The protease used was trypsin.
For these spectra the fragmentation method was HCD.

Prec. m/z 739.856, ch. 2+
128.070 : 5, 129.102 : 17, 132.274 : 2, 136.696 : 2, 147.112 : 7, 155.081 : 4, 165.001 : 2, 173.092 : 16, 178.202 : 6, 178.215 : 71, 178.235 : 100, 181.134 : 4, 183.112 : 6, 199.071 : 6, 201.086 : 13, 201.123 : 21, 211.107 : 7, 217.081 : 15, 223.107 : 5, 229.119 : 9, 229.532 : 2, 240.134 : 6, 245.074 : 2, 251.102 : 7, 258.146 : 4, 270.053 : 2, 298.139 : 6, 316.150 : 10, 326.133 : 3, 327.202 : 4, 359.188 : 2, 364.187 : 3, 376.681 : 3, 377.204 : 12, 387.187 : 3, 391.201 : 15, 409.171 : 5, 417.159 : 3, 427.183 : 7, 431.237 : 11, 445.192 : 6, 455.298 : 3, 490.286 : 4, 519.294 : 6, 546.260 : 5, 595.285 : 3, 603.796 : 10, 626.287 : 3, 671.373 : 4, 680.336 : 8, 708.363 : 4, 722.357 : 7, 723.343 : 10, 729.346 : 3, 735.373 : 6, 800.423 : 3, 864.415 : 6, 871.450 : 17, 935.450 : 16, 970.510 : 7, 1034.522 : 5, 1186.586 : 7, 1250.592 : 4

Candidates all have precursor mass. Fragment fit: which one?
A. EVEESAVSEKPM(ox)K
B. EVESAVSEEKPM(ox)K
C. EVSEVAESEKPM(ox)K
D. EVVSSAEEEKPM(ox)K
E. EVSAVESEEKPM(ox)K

C: EVSEVAESEKPM(ox)K. b and y ions with a match: 6 for A, 8 for B, 11 for C, 5 for D and 8 for E.

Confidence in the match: 99%
Identified fragments:
129.102	y1-H2O
147.112	y1
201.123	a2
211.107	b2-H2O
229.119	b2
298.139	b3-H2O
316.150	b3
327.202	y3-CH4SO
359.188	y6-H2O++
387.187	internal SEVA
391.201	y3
417.159	internal AESE
427.183	b4-H2O
445.192	b4
455.298	y4-CH4SO
519.294	y4
671.373	y6-CH4SO
735.373	y6
864.415	y7
871.450	y8-CH4SO
935.450	y8
1034.522	y9
1250.592	y11